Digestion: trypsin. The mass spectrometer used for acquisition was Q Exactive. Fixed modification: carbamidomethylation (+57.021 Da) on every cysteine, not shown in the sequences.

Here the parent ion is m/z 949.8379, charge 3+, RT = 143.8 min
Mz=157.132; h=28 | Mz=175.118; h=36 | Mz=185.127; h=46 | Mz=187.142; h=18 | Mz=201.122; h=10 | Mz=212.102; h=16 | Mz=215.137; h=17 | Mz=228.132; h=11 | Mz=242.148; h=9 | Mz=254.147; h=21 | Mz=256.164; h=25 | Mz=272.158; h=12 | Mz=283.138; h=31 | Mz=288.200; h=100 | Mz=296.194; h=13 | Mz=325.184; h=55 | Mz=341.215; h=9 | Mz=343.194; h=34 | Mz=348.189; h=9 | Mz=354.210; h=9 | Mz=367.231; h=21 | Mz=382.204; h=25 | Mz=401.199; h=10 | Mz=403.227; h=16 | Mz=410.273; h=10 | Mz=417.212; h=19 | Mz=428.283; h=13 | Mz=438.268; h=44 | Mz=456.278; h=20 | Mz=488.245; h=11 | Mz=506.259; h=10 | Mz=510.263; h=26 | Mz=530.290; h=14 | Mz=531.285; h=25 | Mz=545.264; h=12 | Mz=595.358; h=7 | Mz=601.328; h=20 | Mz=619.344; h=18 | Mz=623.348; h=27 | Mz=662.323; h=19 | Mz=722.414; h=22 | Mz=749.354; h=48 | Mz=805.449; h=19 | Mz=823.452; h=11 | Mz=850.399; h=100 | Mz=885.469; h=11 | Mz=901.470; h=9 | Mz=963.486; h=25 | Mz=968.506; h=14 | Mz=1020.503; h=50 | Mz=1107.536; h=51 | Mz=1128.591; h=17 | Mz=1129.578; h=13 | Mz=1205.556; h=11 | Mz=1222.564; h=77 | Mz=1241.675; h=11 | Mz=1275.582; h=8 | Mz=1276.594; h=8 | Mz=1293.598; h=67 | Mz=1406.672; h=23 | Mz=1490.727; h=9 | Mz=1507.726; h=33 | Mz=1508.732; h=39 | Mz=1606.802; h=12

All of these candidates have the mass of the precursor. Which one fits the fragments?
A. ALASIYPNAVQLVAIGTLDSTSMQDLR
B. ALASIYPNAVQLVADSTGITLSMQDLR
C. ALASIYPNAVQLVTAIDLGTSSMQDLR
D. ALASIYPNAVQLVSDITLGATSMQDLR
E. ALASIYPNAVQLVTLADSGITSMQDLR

Candidate E.

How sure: 0.99
Peak assignments: 157.132 (a2), 175.118 (y1), 185.127 (b2), 187.142 (int. TL-CO), 201.122 (int. SI), 212.102 (int. PN), 215.137 (int. TL), 228.132 (int. VQ), 242.148 (int. QL), 254.147 (int. LAS-H2O), 256.164 (b3), 272.158 (int. LAS), 283.138 (int. PNA), 288.200 (y2), 325.184 (b4-H2O), 341.215 (int. VQL), 343.194 (b4), 382.204 (int. PNAV), 401.199 (int. TLAD), 403.227 (y3), 428.283 (a5), 438.268 (b5-H2O), 456.278 (b5), 488.245 (int. IYPN), 510.263 (int. PNAVQ), 531.285 (y4), 545.264 (y10-H2O^2), 601.328 (b6-H2O), 619.344 (b6), 623.348 (int. PNAVQL), 662.323 (y5), 749.354 (y6), 850.399 (y7), 901.470 (b9), 963.486 (y8), 1020.503 (y9), 1107.536 (y10), 1128.591 (b11), 1222.564 (y11), 1241.675 (b12), 1275.582 (y12-H2O), 1276.594 (y12-H2O 13C), 1293.598 (y12), 1406.672 (y13), 1507.726 (y14), 1508.732 (y14 13C), 1606.802 (y15)